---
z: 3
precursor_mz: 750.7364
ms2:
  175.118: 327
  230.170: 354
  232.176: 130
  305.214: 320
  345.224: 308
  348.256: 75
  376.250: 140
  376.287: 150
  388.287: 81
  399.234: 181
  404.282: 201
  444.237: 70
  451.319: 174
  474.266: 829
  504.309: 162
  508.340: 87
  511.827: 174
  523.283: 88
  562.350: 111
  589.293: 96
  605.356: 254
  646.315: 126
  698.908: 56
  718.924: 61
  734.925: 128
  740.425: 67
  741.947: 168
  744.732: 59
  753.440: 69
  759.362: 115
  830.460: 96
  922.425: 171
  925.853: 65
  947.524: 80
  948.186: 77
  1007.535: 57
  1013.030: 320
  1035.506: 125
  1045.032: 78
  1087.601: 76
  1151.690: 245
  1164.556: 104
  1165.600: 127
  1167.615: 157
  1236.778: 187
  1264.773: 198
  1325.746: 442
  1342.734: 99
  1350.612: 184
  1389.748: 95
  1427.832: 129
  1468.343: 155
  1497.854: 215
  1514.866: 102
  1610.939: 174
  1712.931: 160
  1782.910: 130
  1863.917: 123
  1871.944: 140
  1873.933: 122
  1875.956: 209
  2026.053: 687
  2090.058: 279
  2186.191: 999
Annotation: y1 +R 175.118 | y3 +GI 345.224 | y4 +E 474.266 | y5 +D 589.293 | b1 +[TMTpro]-V 404.282 | b4(2+) +K[TMTpro]GE 511.827 | b5 +E 1151.690 | b6 +I 1264.773 | b7 +Y 1427.832 | b8 +S 1514.866 | y7-64 759.362 | y8-64 922.425 | y9-64 1035.506 | y10-64 1164.556 | y12-64 1350.612 | y13-64 1782.910 | b8-17 1497.854 | b10-64 1712.931 | a1 376.287 | a6 1236.778 | parent-18(3+) 744.732 | whole tag 305.214
Peptide call: [TMTpro]-VK[TMTpro]GEEIYSM[Oxidation]DEGIR
Match confidence: confident
Also possible: -
PTMs: a TMTpro tag on the N-terminus, a TMTpro tag on K2 and oxidation on M9
Chemical formula: C85[13C]14H162N20[15N]4O32S
Precursor error: +0.7 ppm
Share of listed intensity explained: 38%
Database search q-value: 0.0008
Measured neutral mass: 2249.187 Da
Residues the ladder does not order: K2-E4, G12-I13

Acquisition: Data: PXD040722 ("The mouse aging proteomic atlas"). The biological source of the sample is Mus musculus. The sample: strain: C57BL/6J; genotype: wild type; mixed in run: ages 6, 15, 24 and 30 months. Enzyme used for proteolysis: trypsin. The instrument was Orbitrap Fusion Lumos.